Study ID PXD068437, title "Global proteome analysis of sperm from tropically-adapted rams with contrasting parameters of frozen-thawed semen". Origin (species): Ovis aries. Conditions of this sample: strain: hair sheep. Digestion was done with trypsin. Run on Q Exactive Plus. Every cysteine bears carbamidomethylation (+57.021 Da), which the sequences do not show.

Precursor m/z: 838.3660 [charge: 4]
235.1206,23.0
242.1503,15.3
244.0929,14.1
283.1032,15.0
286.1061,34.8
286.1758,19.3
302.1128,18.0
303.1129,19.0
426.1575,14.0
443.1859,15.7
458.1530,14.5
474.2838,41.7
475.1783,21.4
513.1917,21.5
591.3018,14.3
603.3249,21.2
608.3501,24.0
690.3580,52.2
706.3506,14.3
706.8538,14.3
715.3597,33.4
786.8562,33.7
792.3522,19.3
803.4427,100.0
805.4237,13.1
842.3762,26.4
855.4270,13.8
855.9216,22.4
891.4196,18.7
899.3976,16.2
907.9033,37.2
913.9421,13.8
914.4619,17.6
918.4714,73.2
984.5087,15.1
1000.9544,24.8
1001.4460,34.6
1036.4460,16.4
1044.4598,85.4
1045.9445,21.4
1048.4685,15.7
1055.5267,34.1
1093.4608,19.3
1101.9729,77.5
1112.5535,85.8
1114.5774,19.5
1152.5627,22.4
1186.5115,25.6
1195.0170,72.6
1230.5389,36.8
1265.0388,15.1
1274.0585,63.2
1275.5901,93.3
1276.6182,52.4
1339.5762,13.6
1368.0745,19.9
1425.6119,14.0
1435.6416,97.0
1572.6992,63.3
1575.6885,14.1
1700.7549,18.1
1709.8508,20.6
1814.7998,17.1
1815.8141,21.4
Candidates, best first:
#1 VVSSENGMSAWDSWNQHCYGHDLSEWLR, high
Calculated monoisotopic mass: 3349.4305 Da
Precursor error: +1.3 ppm
Explained intensity: 64%
Cleavages seen: 20 of 27
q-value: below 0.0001
Precursor neutral mass: 3349.435 Da
Peak annotations:
235.1206,23.0 "unassigned"
242.1503,15.3 "unassigned"
244.0929,14.1 "internal-EN"
283.1032,15.0 "unassigned"
286.1061,34.8 "unassigned"
286.1758,19.3 "b(3)"
302.1128,18.0 "internal-WD"
303.1129,19.0 "internal-NGM"
426.1575,14.0 "internal-QHC"
443.1859,15.7 "unassigned"
458.1530,14.5 "unassigned"
474.2838,41.7 "y(3)"
475.1783,21.4 "unassigned"
513.1917,21.5 "unassigned"
591.3018,14.3 "unassigned"
603.3249,21.2 "y(4)"
608.3501,24.0 "unassigned"
690.3580,52.2 "y(5)"
706.3506,14.3 "unassigned"
706.8538,14.3 "unassigned"
715.3597,33.4 "unassigned"
786.8562,33.7 "y(12)^2+"
792.3522,19.3 "unassigned"
803.4427,100.0 "y(6)"
805.4237,13.1 "unassigned"
842.3762,26.4 "y(13)-NH3^2+"
855.4270,13.8 "unassigned"
855.9216,22.4 "unassigned"
891.4196,18.7 "unassigned"
899.3976,16.2 "y(14)-NH3^2+"
907.9033,37.2 "y(14)^2+"
913.9421,13.8 "unassigned"
914.4619,17.6 "unassigned"
918.4714,73.2 "y(7)"
984.5087,15.1 "unassigned"
1000.9544,24.8 "y(15)^2+"
1001.4460,34.6 "unassigned"
1036.4460,16.4 "unassigned"
1044.4598,85.4 "y(16)^2+"
1045.9445,21.4 "unassigned"
1048.4685,15.7 "unassigned"
1055.5267,34.1 "y(8)"
1093.4608,19.3 "y(17)-NH3^2+"
1101.9729,77.5 "y(17)^2+"
1112.5535,85.8 "y(9)"
1114.5774,19.5 "unassigned"
1152.5627,22.4 "unassigned"
1186.5115,25.6 "y(18)-NH3^2+"
1195.0170,72.6 "y(18)^2+"
1230.5389,36.8 "y(19)^2+"
1265.0388,15.1 "y(20)-H2O^2+"
1274.0585,63.2 "y(20)^2+"
1275.5901,93.3 "unassigned"
1276.6182,52.4 "unassigned"
1339.5762,13.6 "y(21)^2+"
1368.0745,19.9 "y(22)^2+"
1425.6119,14.0 "unassigned"
1435.6416,97.0 "y(11)"
1572.6992,63.3 "y(12)"
1575.6885,14.1 "unassigned"
1700.7549,18.1 "y(13)"
1709.8508,20.6 "unassigned"
1814.7998,17.1 "y(14)"
1815.8141,21.4 "y(14) M+1"